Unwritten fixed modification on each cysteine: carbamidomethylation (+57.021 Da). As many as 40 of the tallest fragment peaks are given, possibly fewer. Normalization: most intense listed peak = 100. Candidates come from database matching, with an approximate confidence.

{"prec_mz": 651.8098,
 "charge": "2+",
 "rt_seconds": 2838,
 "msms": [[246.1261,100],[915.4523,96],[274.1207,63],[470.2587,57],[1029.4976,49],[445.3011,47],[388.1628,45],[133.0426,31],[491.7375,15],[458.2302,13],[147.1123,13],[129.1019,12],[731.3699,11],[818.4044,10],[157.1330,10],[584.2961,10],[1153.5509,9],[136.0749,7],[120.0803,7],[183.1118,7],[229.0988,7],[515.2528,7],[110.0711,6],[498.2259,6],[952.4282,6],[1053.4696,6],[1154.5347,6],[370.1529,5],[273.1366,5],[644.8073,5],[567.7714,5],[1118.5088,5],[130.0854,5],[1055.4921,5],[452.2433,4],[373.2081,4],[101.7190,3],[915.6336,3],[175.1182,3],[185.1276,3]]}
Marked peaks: 147.1123 y1 +K; 373.2081 y3 +PE; 470.2587 y4 +P; 584.2961 y5 +N; 731.3699 y6 +F; 818.4044 y7 +S; 915.4523 y8 +P; 458.2302 y8(2+); 1029.4976 y9 +N; 515.2528 y9(2+); 274.1207 b2 +CL; 388.1628 b3 +N; 129.1019 y1-H2O; 130.0854 y1-NH3; 370.1529 b3-H2O; 133.0426 a1; 246.1261 a2; 120.0803 immonium F
Putative IDs:
  CLNPSFNPPEK, confident
Modified residues: only the fixed ones; Elemental formula: C57H87N15O18S; Theoretical neutral mass: 1301.6074 Da; Matched intensity: 76%; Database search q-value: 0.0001; Organism: Homo sapiens

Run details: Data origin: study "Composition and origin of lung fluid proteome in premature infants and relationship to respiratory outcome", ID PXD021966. Taxonomy: Homo sapiens. The sample: material: tracheal aspirate; clinical group: intubated premature infant with lung injury. The proteins underwent trypsin digestion. MS2 spectra: HCD, acquired on Q Exactive.